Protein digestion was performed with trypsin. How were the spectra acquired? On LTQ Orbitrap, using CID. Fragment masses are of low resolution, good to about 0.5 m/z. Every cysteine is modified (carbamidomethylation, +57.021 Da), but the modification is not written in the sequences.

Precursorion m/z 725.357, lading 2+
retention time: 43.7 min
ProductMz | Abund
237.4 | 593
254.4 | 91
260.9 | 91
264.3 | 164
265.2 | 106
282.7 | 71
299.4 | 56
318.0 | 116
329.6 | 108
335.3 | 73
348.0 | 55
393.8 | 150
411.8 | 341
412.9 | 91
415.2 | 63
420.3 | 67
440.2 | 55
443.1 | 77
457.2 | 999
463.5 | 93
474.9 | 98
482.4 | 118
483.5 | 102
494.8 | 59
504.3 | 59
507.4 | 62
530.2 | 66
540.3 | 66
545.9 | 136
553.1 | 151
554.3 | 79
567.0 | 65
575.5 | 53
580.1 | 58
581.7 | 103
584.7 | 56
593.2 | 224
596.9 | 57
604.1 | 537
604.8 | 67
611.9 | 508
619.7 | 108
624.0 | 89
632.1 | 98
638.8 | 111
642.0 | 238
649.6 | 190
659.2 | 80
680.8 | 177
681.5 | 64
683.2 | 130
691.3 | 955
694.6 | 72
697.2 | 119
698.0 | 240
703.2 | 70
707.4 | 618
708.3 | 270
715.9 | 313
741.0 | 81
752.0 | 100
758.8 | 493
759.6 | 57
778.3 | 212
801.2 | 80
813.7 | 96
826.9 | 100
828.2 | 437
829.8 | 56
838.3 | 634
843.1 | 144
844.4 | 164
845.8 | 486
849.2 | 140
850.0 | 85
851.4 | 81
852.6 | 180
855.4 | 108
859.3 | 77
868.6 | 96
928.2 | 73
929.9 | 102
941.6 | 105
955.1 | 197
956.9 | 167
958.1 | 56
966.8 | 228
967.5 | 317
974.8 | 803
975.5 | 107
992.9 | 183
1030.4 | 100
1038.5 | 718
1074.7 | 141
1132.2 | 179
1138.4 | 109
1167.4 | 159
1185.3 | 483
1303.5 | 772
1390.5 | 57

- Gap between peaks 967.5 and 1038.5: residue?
  Spacing 71.0 -> alanine (A), residue mass 71.0.

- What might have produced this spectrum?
  TYFAEFSFPNVK
Est. probability: 99%

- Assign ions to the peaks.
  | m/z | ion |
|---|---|
| 457.2 | y4 |
| 691.3 | y6 |
| 1303.5 | b11 |
| 1038.5 | y9 |
| 838.3 | y7 |
| 604.1 | y5 |
| 611.9 | b5 |
| 1185.3 | y10 |
| 828.2 | b7-H2O |
| 411.8 | b3 |
| 967.5 | y8 |
| 715.9 | p-H2O++ |
| 593.2 | y10++ |
| 1167.4 | y10-H2O |
| 412.9 | b3 isotope |
| 440.2 | y4-NH3 |

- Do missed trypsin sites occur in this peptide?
  Count: 0.

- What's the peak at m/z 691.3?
  m/z: 691.3 | Ion: y6 | Description: the last 6 residues (SFPNVK), charge 1+